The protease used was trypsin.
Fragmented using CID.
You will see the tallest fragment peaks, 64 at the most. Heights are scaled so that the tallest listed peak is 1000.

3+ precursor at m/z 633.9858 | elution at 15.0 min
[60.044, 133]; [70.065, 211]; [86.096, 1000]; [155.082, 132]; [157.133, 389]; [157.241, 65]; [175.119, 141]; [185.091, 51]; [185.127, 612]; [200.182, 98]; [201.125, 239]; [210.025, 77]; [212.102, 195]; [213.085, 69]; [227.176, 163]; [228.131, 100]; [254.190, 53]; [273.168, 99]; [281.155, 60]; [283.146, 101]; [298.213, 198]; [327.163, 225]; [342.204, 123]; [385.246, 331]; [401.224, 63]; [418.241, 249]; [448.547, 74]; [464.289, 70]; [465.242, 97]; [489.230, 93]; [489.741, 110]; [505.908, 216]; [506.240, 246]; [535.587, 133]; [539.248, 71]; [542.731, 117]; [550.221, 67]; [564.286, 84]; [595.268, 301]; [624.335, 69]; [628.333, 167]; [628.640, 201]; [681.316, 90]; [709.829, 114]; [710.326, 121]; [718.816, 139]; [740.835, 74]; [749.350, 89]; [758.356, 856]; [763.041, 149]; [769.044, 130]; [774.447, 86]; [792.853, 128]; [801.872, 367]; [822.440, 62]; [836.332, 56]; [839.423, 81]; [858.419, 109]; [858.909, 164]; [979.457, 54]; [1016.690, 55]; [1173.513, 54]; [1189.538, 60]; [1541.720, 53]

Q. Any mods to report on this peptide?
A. Yes (carbamidomethylation on C11).

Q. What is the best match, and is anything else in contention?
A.
#1 ALLSPGTAPDC[Carbamidomethyl]HVYKDR | near certain

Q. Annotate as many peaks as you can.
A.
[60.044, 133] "immonium S"; [70.065, 211] "immonium P"; [86.096, 1000] "immonium L/I"; [155.082, 132] "int PG"; [157.133, 389] "a2"; [157.241, 65] "n/a"; [175.119, 141] "y1"; [185.091, 51] "int SP"; [185.127, 612] "b2"; [200.182, 98] "n/a"; [201.125, 239] "int LS"; [210.025, 77] "n/a"; [212.102, 195] "n/a"; [213.085, 69] "int PD"; [227.176, 163] "int LL"; [228.131, 100] "n/a"; [254.190, 53] "n/a"; [273.168, 99] "n/a"; [281.155, 60] "n/a"; [283.146, 101] "n/a"; [298.213, 198] "b3"; [327.163, 225] "n/a"; [342.204, 123] "n/a"; [385.246, 331] "b4"; [401.224, 63] "n/a"; [418.241, 249] "y3"; [448.547, 74] "n/a"; [464.289, 70] "b5-H2O"; [465.242, 97] "n/a"; [489.230, 93] "y7^2"; [489.741, 110] "n/a"; [505.908, 216] "n/a"; [506.240, 246] "n/a"; [535.587, 133] "n/a"; [539.248, 71] "int PGTAPD"; [542.731, 117] "n/a"; [550.221, 67] "n/a"; [564.286, 84] "y4-NH3"; [595.268, 301] "y9^2"; [624.335, 69] "n/a"; [628.333, 167] "n/a"; [628.640, 201] "n/a"; [681.316, 90] "y11^2"; [709.829, 114] "y12^2"; [710.326, 121] "y12^2 iso1"; [718.816, 139] "n/a"; [740.835, 74] "n/a"; [749.350, 89] "y13-H2O^2"; [758.356, 856] "y13^2"; [763.041, 149] "n/a"; [769.044, 130] "n/a"; [774.447, 86] "n/a"; [792.853, 128] "n/a"; [801.872, 367] "y14^2"; [822.440, 62] "n/a"; [836.332, 56] "n/a"; [839.423, 81] "n/a"; [858.419, 109] "y15^2"; [858.909, 164] "n/a"; [979.457, 54] "n/a"; [1016.690, 55] "n/a"; [1173.513, 54] "n/a"; [1189.538, 60] "y9"; [1541.720, 53] "n/a"

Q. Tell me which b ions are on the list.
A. b2, b3 and b4.

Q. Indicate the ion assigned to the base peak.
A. Ion immonium L/I is the peak at m/z 86.096: the immonium ion of leucine or isoleucine.

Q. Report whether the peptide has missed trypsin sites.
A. 1 missed: after K15.